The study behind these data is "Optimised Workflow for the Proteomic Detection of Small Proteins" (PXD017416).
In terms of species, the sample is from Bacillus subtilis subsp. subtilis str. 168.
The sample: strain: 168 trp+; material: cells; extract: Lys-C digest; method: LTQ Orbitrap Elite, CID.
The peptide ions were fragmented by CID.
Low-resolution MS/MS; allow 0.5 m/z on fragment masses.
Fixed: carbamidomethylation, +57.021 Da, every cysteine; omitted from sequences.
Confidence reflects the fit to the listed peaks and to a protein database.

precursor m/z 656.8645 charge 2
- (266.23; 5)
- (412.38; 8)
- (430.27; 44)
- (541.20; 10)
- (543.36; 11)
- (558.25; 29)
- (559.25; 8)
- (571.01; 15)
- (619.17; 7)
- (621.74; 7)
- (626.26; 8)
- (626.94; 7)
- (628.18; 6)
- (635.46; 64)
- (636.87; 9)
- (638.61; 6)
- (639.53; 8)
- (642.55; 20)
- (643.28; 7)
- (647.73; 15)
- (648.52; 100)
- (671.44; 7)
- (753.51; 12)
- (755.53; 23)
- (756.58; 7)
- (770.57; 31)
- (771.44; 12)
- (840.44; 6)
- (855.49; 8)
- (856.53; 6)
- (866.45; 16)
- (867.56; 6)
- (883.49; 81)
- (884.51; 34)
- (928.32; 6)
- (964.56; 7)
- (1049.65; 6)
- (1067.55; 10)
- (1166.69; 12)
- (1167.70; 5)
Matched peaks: y4-H2O (412.38) | y4 (430.27) | b5-NH3 (541.20) | y5 (543.36) | b5 (558.25) | b5 iso1 (559.25) | y11 2+ (571.01) | y6 (642.55) | a6 (643.28) | prec-H2O 2+ (647.73) | b6 (671.44) | b7-NH3 (753.51) | y7 (755.53) | y7 iso1 (756.58) | b7 (770.57) | b7 iso1 (771.44) | a8 (855.49) | b8-NH3 (866.45) | b8-NH3 iso1 (867.56) | b8 (883.49) | b8 iso1 (884.51) | b10-H2O (1049.65) | b10 (1067.55) | b11 (1166.69) | b11 iso1 (1167.70)
First choice: (+43.01)-ERGGDIVLPSVK
Chance of being right: 0.80
Other contenders: none of these - 0.20
Precursor neutral mass: 1311.714 Da